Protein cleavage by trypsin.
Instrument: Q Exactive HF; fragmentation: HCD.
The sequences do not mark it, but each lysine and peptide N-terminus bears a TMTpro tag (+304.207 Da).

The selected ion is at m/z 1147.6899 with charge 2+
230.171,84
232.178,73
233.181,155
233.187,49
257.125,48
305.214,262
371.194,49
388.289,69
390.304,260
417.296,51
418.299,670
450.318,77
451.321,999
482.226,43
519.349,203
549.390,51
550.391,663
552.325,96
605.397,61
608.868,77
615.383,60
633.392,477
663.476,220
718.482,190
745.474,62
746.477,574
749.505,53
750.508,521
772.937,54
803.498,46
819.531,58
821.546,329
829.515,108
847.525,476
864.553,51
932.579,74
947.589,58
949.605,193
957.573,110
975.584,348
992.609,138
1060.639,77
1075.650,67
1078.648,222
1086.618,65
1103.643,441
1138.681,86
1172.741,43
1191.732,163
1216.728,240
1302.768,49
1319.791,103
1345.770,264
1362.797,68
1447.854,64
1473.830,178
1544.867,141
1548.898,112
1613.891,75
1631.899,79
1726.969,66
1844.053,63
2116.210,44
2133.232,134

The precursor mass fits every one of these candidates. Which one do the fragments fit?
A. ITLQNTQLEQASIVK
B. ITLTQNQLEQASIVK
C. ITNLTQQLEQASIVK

Chosen: C (ITNLTQQLEQASIVK).

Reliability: almost certain
Peak identities: 257.125 internal QQ, 305.214 cleaved tag, 371.194 internal QLE, 390.304 a1, 418.299 b1, 451.321 y1, 519.349 b2, 550.391 y2, 605.397 a3, 615.383 b3-H2O, 633.392 b3, 663.476 y3, 718.482 a4, 746.477 b4, 750.508 y4, 819.531 a5, 821.546 y5, 829.515 b5-H2O, 847.525 b5, 932.579 y6-NH3, 947.589 a6, 949.605 y6, 957.573 b6-H2O, 975.584 b6, 1060.639 y7-H2O, 1075.650 a7, 1078.648 y7, 1086.618 b7-NH3, 1103.643 b7, 1138.681 precursor-H2O^2+, 1191.732 y8, 1216.728 b8, 1302.768 y9-NH3, 1319.791 y9, 1345.770 b9, 1447.854 y10, 1473.830 b10, 1544.867 b11, 1548.898 y11, 1613.891 b12-H2O, 1631.899 b12, 1726.969 b13-H2O, 1844.053 b14